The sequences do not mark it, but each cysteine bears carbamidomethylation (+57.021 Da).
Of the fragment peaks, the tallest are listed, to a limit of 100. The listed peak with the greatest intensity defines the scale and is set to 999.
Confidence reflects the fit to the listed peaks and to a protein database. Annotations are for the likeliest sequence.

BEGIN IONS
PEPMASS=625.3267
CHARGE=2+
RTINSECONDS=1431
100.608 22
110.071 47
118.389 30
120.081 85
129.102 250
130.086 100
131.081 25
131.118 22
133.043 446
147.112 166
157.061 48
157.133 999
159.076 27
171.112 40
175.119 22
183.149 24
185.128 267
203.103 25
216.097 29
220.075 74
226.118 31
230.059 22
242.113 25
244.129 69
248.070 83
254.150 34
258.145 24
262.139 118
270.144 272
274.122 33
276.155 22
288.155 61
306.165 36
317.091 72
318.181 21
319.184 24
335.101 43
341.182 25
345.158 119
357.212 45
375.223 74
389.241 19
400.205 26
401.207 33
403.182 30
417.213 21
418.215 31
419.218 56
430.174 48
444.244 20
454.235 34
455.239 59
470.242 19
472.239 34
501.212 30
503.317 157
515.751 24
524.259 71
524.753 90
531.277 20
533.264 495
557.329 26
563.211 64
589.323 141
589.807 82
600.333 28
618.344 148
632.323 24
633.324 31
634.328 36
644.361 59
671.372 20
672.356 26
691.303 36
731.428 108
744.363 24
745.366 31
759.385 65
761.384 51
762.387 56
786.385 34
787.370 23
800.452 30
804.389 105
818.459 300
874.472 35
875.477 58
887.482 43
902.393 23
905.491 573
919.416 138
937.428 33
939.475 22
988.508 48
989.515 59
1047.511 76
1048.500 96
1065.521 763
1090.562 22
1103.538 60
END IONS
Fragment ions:
m/z 147.112: y1
m/z 262.139: y2
m/z 375.223: y3
m/z 503.317: y4
m/z 618.344: y5
m/z 731.428: y6
m/z 818.459: y7
m/z 905.491: y8
m/z 1065.521: y9
m/z 533.264: y9++
m/z 589.807: y10++
m/z 185.128: b2
m/z 345.158: b3
m/z 988.508: b9
m/z 1103.538: b10
m/z 129.102: y1-H2O
m/z 130.086: y1-NH3
m/z 244.129: y2-H2O
m/z 357.212: y3-H2O
m/z 600.333: y5-H2O
m/z 800.452: y7-H2O
m/z 887.482: y8-H2O
m/z 444.244: y8-H2O++
m/z 1047.511: y9-H2O
m/z 1048.500: y9-NH3
m/z 524.259: y9-H2O++
m/z 524.753: y9-NH3++
m/z 501.212: b5-H2O
m/z 157.133: a2
m/z 220.075: int CS-CO
m/z 230.059: int CS-H2O
m/z 248.070: int CS
m/z 270.144: int SSI-H2O
m/z 274.122: int IC
m/z 288.155: int SSI
m/z 317.091: int CSS-H2O
m/z 335.101: int CSS
m/z 403.182: int SSID
m/z 472.239: int DKLD
m/z 133.043: immonium C(cam)
m/z 989.515: b9 isotope
Best match: AICSSIDKLDK
Probability: 0.99
Elemental formula: C52H92N14O19S
Error: +0.4 ppm
Matched intensity: 75%
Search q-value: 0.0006
Source protein: Histidine--tRNA ligase, mitochondrial (HARS2, P49590)
Protein positions: 234-244

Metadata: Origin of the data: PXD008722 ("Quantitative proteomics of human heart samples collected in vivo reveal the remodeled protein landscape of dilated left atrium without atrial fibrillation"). The biological material was derived from Homo sapiens. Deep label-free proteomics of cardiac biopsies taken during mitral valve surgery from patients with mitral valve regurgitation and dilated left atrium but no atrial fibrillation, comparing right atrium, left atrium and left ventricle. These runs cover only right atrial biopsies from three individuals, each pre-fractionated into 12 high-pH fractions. Conditions of this sample: material: right atrium biopsy; clinical group: mitral valve regurgitation; fraction: 2. Cleaved with trypsin. Run on Q Exactive, fragmented with HCD.